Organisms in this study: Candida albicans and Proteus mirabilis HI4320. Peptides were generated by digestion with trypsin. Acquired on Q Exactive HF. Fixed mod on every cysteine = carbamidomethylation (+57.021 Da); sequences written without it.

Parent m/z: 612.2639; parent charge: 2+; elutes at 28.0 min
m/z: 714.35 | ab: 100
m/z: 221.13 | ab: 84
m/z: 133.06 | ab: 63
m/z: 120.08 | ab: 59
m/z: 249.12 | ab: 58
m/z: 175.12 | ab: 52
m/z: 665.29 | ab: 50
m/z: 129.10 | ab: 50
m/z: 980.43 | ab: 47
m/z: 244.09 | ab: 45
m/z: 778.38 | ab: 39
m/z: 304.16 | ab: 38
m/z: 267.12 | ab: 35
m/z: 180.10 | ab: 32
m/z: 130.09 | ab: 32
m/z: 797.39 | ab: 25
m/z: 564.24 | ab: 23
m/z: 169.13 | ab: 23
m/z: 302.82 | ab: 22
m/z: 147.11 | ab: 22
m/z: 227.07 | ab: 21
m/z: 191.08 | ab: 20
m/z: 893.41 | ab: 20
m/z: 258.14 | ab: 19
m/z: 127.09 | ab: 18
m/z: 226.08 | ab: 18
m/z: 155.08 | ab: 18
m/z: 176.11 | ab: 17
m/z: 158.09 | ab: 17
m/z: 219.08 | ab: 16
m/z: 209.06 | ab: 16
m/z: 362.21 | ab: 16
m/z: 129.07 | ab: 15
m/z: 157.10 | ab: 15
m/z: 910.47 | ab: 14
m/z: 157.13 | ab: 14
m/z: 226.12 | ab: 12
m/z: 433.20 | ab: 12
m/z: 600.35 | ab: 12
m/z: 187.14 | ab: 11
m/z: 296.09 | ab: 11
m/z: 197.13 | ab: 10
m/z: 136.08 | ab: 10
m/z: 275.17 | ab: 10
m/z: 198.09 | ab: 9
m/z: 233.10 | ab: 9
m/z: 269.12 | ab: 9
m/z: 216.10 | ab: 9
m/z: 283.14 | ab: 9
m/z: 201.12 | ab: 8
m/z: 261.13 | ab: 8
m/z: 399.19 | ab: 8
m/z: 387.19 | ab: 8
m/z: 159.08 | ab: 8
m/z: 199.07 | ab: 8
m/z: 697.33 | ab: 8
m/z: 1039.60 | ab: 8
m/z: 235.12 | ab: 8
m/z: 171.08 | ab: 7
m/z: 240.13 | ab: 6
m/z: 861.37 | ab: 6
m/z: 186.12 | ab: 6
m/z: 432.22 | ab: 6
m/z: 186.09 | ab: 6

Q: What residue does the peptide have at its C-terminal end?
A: R, that is, arginine.

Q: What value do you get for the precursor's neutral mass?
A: 1222.513 Da, obtained as 2 × (m/z − 1.00728).

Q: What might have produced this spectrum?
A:
- DQSDLTMEER: 0.99

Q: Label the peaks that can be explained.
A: 175.12 is y1; 665.29 is y5; 980.43 is y8; 244.09 is b2; 778.38 is y6; 304.16 is y2; 564.24 is y4; 227.07 is b2-NH3; 893.41 is y7; 226.08 is b2-H2O; 158.09 is y1-NH3; 433.20 is y3; 216.10 is a2

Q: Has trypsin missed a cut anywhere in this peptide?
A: No.